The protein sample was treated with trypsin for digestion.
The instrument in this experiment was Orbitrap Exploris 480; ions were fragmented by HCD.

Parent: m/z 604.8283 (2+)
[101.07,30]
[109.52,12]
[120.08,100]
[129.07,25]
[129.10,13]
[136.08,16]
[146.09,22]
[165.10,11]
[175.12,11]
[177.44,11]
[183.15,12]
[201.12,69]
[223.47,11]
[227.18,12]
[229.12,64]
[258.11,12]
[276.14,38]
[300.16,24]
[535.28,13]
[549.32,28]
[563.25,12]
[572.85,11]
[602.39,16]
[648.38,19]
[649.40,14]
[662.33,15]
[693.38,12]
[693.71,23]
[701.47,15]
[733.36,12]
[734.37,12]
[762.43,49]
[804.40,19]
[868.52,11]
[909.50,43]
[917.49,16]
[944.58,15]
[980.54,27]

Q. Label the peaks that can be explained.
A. 175.12: y_1, 549.32: y_4, 648.38: y_5, 762.43: y_6, 909.50: y_7, 980.54: y_8, 229.12: b_2, 300.16: b_3, 201.12: a_2, 120.08: immonium F

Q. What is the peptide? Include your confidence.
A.
#1 DLAFNVFNLR (prob. 99%)

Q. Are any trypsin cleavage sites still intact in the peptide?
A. None present.

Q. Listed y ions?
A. y1, y4, y5, y6, y7 and y8.